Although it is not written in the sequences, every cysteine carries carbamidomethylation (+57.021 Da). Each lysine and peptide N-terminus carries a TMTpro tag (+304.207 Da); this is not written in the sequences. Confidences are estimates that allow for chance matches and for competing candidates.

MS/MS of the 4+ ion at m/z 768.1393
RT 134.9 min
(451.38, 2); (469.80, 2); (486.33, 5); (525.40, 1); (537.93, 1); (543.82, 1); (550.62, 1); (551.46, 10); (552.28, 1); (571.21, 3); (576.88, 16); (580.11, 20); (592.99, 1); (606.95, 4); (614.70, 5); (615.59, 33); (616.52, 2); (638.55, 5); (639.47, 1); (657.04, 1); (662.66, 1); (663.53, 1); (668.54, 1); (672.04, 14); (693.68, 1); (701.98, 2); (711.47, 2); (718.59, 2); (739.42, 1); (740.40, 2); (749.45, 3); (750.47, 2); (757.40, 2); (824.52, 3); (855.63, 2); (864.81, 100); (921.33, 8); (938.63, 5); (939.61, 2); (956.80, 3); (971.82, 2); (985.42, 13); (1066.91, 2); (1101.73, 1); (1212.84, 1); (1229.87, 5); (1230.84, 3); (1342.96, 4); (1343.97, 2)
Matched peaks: y6 at 971.82; y6(2+) at 486.33; y12(2+) at 864.81; y12(3+) at 576.88; y13(2+) at 921.33; y13(3+) at 614.70; y14(2+) at 956.80; y15(2+) at 985.42; y16(2+) at 1066.91; b3 at 638.55; b4 at 824.52; b5 at 938.63; b6(2+) at 551.46; b7(2+) at 580.11; b8 at 1229.87; b8(2+) at 615.59; b9 at 1342.96; b9(2+) at 672.04; y12-H2O(2+) at 855.63; b3 M+1 at 639.47; b5 M+1 at 939.61; b8 M+1 at 1230.84; b9 M+1 at 1343.97
Top candidate: GYIWNYGAIPQTWEDPGHNDK
Estimated confidence: 99%
Chemical formula: C129[13C]14H203N31[15N]4O40; Calculated monoisotopic mass: 3068.5278 Da; Precursor mass error: +0.1 ppm; Share of listed intensity explained: 86%; Backbone bonds with an ion: 8 of 20; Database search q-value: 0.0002; Protein match: Inorganic pyrophosphatase (PPA1, Q15181); Organism: Homo sapiens; Residues whose order the peaks leave open: G1-I3, P10-D15, P16-K21

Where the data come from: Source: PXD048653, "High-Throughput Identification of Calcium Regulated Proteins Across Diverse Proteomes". The sample was prepared from Homo sapiens. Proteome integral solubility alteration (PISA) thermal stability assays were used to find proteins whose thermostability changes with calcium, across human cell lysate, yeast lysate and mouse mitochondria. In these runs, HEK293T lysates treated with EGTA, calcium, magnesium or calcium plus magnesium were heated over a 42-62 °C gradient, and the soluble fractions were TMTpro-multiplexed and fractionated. Sample conditions: strain: HEK293T; material: cell lysate, soluble fraction after heating; treatment: thermal gradient 42-62 °C (PISA). Protein digestion was performed with trypsin. MS instrument: Orbitrap Eclipse | fragmentation: CID. Fragments were measured at unit resolution, so match them within 0.5 m/z.